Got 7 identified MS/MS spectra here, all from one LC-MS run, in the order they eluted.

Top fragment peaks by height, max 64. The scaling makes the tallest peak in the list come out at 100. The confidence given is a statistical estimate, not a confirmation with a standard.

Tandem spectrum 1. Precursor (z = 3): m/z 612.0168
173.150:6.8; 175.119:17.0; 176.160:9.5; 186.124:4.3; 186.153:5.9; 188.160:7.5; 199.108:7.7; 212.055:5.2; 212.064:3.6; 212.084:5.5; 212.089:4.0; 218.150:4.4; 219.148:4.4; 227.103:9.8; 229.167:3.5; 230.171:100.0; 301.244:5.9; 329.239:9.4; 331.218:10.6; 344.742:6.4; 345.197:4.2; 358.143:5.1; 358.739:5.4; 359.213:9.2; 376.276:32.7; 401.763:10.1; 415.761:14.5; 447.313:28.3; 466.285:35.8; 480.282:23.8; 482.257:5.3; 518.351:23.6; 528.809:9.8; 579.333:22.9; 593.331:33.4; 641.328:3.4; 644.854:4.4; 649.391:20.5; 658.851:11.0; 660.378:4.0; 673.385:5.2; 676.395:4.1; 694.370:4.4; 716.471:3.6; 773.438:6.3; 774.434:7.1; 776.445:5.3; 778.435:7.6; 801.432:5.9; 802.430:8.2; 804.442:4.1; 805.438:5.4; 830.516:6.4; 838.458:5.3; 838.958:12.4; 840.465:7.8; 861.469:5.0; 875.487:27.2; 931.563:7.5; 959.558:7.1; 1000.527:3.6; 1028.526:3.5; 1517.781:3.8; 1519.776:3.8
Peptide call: [TMT6plex]-EK[TMT6plex]NEPEMAAK[TMT6plex]
Match probability: 0.99
PTMs: a TMT 6/10/11-plex tag on the N-terminus, a TMT 6/10/11-plex tag on K2 and a TMT 6/10/11-plex tag on K10; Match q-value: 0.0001
Peak labels: 376.276 (y1 +K[TMT6plex]), 447.313 (y2 +A), 518.351 (y3 +A), 649.391 (y4 +M), 778.435 (y5 +E), 875.487 (y6 +P), 359.213 (b1 +[TMT6plex]-E), 716.471 (b2 +K[TMT6plex]), 358.739 (b2++), 830.516 (b3 +N), 415.761 (b3++), 959.558 (b4 +E), 480.282 (b4++), 528.809 (b5++ +P), 593.331 (b6++ +E), 658.851 (b7++ +M), 694.370 (b8++ +A), 331.218 (a1), 931.563 (a4), 358.143 (internal PEM), 230.171 (tag ion)

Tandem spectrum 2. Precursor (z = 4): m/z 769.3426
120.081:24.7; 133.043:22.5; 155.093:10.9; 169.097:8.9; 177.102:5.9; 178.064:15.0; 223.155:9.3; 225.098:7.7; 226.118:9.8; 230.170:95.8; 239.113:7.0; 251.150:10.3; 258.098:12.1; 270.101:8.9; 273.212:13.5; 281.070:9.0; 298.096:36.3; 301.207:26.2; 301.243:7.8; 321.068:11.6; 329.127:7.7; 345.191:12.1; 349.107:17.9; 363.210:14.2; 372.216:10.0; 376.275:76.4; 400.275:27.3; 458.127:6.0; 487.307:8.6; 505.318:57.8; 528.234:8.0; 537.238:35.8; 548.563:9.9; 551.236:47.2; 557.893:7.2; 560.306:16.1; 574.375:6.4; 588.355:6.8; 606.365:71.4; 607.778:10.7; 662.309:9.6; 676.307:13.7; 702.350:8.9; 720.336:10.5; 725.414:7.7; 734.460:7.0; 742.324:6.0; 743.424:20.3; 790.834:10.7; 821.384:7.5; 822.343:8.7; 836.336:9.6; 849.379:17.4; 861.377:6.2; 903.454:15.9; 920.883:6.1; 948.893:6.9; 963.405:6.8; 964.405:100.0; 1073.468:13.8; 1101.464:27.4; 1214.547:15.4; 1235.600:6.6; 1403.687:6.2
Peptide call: [TMT6plex]-AVC[Carbamidomethyl]C[Carbamidomethyl]EDHIHC[Carbamidomethyl]C[Carbamidomethyl]PAGFQC[Carbamidomethyl]HTEK[TMT6plex]
Match probability: 0.99
PTMs: a TMT 6/10/11-plex tag on the N-terminus, carbamidomethylation on C3, carbamidomethylation on C4, carbamidomethylation on C10, carbamidomethylation on C11, carbamidomethylation on C17 and a TMT 6/10/11-plex tag on K21; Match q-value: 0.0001
Peak labels: 376.275 (y1 +K[TMT6plex]), 505.318 (y2 +E), 606.365 (y3 +T), 743.424 (y4 +H), 372.216 (y4++), 903.454 (y5 +C[Carbamidomethyl]), 1235.600 (y8 +GFQ), 1403.687 (y10 +PA), 702.350 (y10++), 301.207 (b1 +[TMT6plex]-A), 400.275 (b2 +V), 560.306 (b3 +C[Carbamidomethyl]), 720.336 (b4 +C[Carbamidomethyl]), 849.379 (b5 +E), 964.405 (b6 +D), 1101.464 (b7 +H), 551.236 (b7++), 1214.547 (b8 +I), 607.778 (b8++), 676.307 (b9++ +H), 836.336 (b11++ +C[Carbamidomethyl]C[Carbamidomethyl]), 557.893 (b11+++), 948.893 (b14++ +PAG), 487.307 (y2-H2O), 588.355 (y3-H2O), 725.414 (y4-H2O), 363.210 (y4-H2O++), 273.212 (a1), 821.384 (a5), 1073.468 (a7), 169.097 (internal PA), 223.155 (internal HI-CO), 226.118 (internal PAG), 239.113 (internal HT), 251.150 (internal HI), 270.101 (internal HC[Carbamidomethyl]-CO), 298.096 (internal HC[Carbamidomethyl]), 321.068 (internal C[Carbamidomethyl]C[Carbamidomethyl]), 329.127 (internal C[Carbamidomethyl]PA), 458.127 (internal HC[Carbamidomethyl]C[Carbamidomethyl]), 120.081 (F immonium), 133.043 (C(cam) immonium), 230.170 (tag ion)

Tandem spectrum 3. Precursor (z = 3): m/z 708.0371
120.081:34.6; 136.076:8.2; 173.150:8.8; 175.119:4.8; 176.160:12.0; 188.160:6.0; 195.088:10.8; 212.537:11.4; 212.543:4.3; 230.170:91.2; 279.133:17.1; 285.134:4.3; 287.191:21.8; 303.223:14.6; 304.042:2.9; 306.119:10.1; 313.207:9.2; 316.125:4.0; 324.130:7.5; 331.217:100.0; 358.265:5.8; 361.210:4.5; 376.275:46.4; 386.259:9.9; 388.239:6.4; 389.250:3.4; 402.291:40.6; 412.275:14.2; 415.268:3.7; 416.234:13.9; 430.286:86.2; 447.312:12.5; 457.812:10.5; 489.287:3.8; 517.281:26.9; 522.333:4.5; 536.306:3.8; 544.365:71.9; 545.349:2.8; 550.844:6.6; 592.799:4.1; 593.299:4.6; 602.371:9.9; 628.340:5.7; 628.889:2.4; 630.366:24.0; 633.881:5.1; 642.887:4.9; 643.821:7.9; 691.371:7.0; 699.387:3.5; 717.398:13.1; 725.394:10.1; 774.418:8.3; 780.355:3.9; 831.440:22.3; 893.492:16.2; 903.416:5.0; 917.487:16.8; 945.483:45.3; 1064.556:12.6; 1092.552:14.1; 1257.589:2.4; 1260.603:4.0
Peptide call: [TMT6plex]-GETISGGNFHGEYPAK[TMT6plex]
Match probability: 0.99
PTMs: a TMT 6/10/11-plex tag on the N-terminus and a TMT 6/10/11-plex tag on K16; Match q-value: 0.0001
Peak labels: 376.275 (y1 +K[TMT6plex]), 447.312 (y2 +A), 544.365 (y3 +P), 893.492 (y6 +GEY), 287.191 (b1 +[TMT6plex]-G), 416.234 (b2 +E), 517.281 (b3 +T), 630.366 (b4 +I), 717.398 (b5 +S), 774.418 (b6 +G), 831.440 (b7 +G), 945.483 (b8 +N), 1092.552 (b9 +F), 643.821 (b11++ +HG), 358.265 (y1-H2O), 430.286 (y2-NH3), 699.387 (b5-H2O), 388.239 (a2), 489.287 (a3), 602.371 (a4), 917.487 (a8), 1064.556 (a9), 195.088 (internal HG), 285.134 (internal FH), 306.119 (internal HGE-H2O), 316.125 (internal SGGN), 324.130 (internal HGE), 120.081 (F immonium), 136.076 (Y immonium), 230.170 (tag ion)

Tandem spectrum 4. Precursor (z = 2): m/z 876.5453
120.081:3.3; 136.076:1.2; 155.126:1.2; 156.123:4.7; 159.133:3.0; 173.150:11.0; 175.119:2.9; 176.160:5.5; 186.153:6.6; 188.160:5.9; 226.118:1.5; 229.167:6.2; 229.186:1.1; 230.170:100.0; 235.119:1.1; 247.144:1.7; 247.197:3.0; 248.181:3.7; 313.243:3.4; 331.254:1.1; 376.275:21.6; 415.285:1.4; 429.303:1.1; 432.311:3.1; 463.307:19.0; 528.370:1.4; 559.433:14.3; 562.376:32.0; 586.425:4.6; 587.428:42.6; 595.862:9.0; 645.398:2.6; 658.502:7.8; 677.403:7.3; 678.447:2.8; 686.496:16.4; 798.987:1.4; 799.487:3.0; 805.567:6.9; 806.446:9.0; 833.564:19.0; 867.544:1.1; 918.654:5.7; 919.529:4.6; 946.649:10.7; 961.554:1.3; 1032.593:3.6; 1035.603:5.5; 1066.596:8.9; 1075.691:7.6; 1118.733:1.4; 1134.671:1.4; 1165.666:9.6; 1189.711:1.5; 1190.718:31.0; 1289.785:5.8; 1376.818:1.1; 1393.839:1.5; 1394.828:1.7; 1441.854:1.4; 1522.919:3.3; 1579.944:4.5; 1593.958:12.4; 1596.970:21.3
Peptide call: [TMT6plex]-K[TMT6plex]VFIEDVSK[TMT6plex]
Match probability: 0.99
PTMs: a TMT 6/10/11-plex tag on the N-terminus, a TMT 6/10/11-plex tag on K1 and a TMT 6/10/11-plex tag on K9; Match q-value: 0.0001
Peak labels: 376.275 (y1 +K[TMT6plex]), 463.307 (y2 +S), 562.376 (y3 +V), 677.403 (y4 +D), 806.446 (y5 +E), 919.529 (y6 +I), 1066.596 (y7 +F), 1165.666 (y8 +V), 587.428 (b1 +[TMT6plex]-K[TMT6plex]), 686.496 (b2 +V), 833.564 (b3 +F), 946.649 (b4 +I), 1075.691 (b5 +E), 1190.718 (b6 +D), 595.862 (b6++), 1289.785 (b7 +V), 645.398 (b7++), 1376.818 (b8 +S), 559.433 (a1), 658.502 (a2), 805.567 (a3), 918.654 (a4), 867.544 (p-H2O++), 247.144 (internal VF), 120.081 (F immonium), 230.170 (tag ion)

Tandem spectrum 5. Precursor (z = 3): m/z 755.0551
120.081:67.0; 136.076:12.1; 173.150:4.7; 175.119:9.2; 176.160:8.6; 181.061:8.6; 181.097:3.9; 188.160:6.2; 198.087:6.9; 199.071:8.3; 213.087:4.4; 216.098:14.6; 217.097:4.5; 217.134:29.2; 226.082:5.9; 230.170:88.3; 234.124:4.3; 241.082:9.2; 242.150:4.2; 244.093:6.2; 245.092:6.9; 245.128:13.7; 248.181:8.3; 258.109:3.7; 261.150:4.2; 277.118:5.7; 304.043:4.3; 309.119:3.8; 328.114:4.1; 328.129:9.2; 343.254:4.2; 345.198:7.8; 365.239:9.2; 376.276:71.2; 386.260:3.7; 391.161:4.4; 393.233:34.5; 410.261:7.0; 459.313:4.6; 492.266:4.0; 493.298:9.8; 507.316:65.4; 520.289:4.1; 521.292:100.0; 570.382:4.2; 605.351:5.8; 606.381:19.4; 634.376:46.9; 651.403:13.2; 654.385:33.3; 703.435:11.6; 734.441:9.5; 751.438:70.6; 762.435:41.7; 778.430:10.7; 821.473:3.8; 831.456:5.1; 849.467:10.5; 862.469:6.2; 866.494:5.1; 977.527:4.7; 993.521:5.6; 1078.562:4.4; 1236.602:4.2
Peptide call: [TMT6plex]-YQLQSQENFEP[Oxidation]FMK[TMT6plex]
Match probability: 0.95
PTMs: a TMT 6/10/11-plex tag on the N-terminus, oxidation on P11 and a TMT 6/10/11-plex tag on K14
Peak labels: 376.276 (y1 +K[TMT6plex]), 507.316 (y2 +M), 654.385 (y3 +F), 393.233 (b1 +[TMT6plex]-Y), 521.292 (b2 +Q), 634.376 (b3 +L), 762.435 (b4 +Q), 849.467 (b5 +S), 977.527 (b6 +Q), 831.456 (b5-H2O), 365.239 (a1), 493.298 (a2), 606.381 (a3), 734.441 (a4), 821.473 (a5), 198.087 (internal QS-H2O), 216.098 (internal QS), 226.082 (internal EN-H2O), 242.150 (internal QL), 244.093 (internal EN), 258.109 (internal QE), 277.118 (internal FE), 391.161 (internal ENF), 120.081 (F immonium), 136.076 (Y immonium), 230.170 (tag ion)

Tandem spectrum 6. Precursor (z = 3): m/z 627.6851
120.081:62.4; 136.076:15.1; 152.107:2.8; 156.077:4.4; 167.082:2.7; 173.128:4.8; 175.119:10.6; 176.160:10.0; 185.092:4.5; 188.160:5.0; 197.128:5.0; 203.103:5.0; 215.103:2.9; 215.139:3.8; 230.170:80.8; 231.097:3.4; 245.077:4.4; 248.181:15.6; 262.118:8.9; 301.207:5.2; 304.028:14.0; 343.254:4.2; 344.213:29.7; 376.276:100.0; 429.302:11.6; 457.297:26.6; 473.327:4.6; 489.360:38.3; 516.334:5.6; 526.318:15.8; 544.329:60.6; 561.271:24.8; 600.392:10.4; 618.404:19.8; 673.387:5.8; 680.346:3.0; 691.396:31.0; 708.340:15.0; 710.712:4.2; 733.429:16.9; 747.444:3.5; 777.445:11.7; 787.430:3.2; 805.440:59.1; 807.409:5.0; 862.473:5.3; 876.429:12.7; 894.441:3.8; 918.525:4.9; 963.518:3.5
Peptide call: [TMT6plex]-NLSFNITEDELK[TMT6plex]
Match probability: 0.99
PTMs: a TMT 6/10/11-plex tag on the N-terminus and a TMT 6/10/11-plex tag on K12; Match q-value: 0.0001
Peak labels: 376.276 (y1 +K[TMT6plex]), 489.360 (y2 +L), 618.404 (y3 +E), 733.429 (y4 +D), 862.473 (y5 +E), 963.518 (y6 +T), 344.213 (b1 +[TMT6plex]-N), 457.297 (b2 +L), 544.329 (b3 +S), 691.396 (b4 +F), 805.440 (b5 +N), 918.525 (b6 +I), 600.392 (y3-H2O), 526.318 (b3-H2O), 673.387 (b4-H2O), 787.430 (b5-H2O), 429.302 (a2), 516.334 (a3), 777.445 (a5), 197.128 (internal IT-H2O), 203.103 (internal TE-CO), 215.139 (internal IT), 231.097 (internal TE), 245.077 (internal ED), 262.118 (internal FN), 120.081 (F immonium), 230.170 (tag ion)

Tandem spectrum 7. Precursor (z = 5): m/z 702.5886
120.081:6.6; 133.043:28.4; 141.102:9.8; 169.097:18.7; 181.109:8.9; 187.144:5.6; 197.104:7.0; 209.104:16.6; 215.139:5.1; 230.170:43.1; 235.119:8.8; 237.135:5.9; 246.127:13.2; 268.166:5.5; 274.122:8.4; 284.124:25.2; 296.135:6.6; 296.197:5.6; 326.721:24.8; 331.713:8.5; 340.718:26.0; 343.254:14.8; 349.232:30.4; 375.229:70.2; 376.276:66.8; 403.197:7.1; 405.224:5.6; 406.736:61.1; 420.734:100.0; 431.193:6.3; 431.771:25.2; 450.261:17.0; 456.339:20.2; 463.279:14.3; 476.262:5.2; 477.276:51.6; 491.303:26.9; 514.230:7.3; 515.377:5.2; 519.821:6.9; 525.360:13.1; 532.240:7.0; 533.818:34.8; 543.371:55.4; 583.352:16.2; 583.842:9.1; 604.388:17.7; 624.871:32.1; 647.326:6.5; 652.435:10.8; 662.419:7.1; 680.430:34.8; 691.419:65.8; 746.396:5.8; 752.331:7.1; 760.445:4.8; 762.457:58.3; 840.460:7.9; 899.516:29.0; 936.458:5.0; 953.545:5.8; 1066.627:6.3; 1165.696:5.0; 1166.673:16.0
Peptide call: [TMT6plex]-LLSHC[Carbamidomethyl]LLVTLASHHPADFTPAVHASLDK[TMT6plex]
Match probability: 0.99
PTMs: a TMT 6/10/11-plex tag on the N-terminus, carbamidomethylation on C5 and a TMT 6/10/11-plex tag on K28; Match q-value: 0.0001
Peak labels: 376.276 (y1 +K[TMT6plex]), 491.303 (y2 +D), 604.388 (y3 +L), 691.419 (y4 +S), 762.457 (y5 +A), 899.516 (y6 +H), 450.261 (y6++), 1166.673 (y9 +PAV), 583.842 (y9++), 343.254 (b1 +[TMT6plex]-L), 456.339 (b2 +L), 543.371 (b3 +S), 680.430 (b4 +H), 340.718 (b4++), 840.460 (b5 +C[Carbamidomethyl]), 420.734 (b5++), 953.545 (b6 +L), 477.276 (b6++), 1066.627 (b7 +L), 533.818 (b7++), 1165.696 (b8 +V), 583.352 (b8++), 525.360 (b3-H2O), 662.419 (b4-H2O), 331.713 (b4-H2O++), 624.871 (b9-H2O++), 760.445 (b12-H2O++), 515.377 (a3), 652.435 (a4), 141.102 (internal PA-CO), 169.097 (internal PA), 181.109 (internal HA-CO), 187.144 (internal TL-CO), 209.104 (internal HA), 215.139 (internal TL), 235.119 (internal HP), 237.135 (internal VH), 246.127 (internal C[Carbamidomethyl]L-CO), 268.166 (internal PAV), 274.122 (internal C[Carbamidomethyl]L), 284.124 (internal PAD), 296.135 (internal ASH), 405.224 (internal PAVH), 431.193 (internal PADF), 476.262 (internal PAVHA), 532.240 (internal PADFT), 120.081 (F immonium), 133.043 (C(cam) immonium), 230.170 (tag ion)

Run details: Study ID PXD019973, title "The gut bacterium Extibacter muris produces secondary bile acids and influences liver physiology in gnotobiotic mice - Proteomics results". The sample material stems from Mus musculus. Experimental condition: material: liver. Protease used: trypsin. Mass spectrometer: Q Exactive HF.